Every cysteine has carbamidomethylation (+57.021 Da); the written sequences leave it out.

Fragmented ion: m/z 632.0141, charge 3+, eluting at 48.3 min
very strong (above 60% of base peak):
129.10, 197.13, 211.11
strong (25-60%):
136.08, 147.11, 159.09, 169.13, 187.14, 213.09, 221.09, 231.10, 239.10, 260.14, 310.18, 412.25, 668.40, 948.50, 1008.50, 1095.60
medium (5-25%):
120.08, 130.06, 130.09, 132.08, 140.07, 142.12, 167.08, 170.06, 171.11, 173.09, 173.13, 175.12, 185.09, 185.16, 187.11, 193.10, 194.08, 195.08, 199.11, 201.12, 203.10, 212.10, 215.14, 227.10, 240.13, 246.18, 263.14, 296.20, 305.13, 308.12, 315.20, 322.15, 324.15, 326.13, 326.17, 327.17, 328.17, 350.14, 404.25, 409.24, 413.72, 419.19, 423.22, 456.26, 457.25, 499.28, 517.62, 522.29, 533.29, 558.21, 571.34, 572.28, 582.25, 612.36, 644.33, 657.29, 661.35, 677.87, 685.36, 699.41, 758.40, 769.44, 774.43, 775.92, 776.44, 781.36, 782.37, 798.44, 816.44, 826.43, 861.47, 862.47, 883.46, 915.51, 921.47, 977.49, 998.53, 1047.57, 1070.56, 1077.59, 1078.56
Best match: ETIPVMKPTQTPPEVVK (near certain)
Chemical formula: C85H144N20O26S; Error: -4.0 ppm; Matched intensity: 29%; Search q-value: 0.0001; Protein's organism: Mus musculus; Measured neutral mass: 1893.020 Da
Peaks accounted for: y1-H2O = 129.10 | y1-NH3 = 130.09 | y1 = 147.11 | y3++ = 173.13 | a2 = 203.10 | b2-H2O = 213.09 | b2 = 231.10 | y2 = 246.18 | PPE internal = 324.15 | b3-H2O = 326.17 | PTQ internal = 327.17 | PVM internal = 328.17 | b4-H2O = 423.22 | PVMK internal = 456.26 | y14+++ = 517.62 | b5-H2O = 522.29 | y5 = 571.34 | y6 = 668.40 | y12++ = 677.87 | y7 = 769.44 | y14++ = 775.92 | y10-H2O = 1077.59 | y10 = 1095.60

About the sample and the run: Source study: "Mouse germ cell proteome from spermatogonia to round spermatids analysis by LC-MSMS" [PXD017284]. This sample is of Mus musculus origin. Digestion was done with trypsin. Instrument and fragmentation method: Q Exactive HF, HCD.